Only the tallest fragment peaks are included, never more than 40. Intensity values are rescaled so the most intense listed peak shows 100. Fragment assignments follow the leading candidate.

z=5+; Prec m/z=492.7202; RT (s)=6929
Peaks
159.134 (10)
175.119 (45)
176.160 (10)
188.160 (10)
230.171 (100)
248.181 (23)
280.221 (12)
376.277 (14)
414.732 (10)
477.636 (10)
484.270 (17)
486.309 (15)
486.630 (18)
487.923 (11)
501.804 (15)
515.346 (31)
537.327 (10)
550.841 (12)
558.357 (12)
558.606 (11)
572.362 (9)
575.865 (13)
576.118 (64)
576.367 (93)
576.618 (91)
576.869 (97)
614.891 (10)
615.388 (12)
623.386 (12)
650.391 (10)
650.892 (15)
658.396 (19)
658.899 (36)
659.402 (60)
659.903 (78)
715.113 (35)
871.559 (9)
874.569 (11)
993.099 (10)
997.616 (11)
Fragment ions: 230.171 intact tag, 376.277 y1, 477.636 b8^3, 501.804 b6^2, 515.346 y5^2, 537.327 b7^2
Possible sequences:
- (+229.16)-K(+229.16)AASGEAK(+229.16)PQAK(+229.16)K(+229.16) (confidence 90%)
Molecular formula: C96[13C]20H200N23[15N]5O28; Precursor error: +1.5 ppm; Matched intensity: 16%; Bond coverage: 4 of 12; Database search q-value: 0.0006; From protein: Histone H1.2 (H1-2, P15864); Position in protein: 110-122; Order not shown by the fragments: K1-E6, P9-K12

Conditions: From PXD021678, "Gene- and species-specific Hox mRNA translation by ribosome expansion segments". In terms of species, the sample is from Mus musculus. Digestion protease: trypsin. Mass spectrometer LTQ Orbitrap Elite, fragmentation HCD.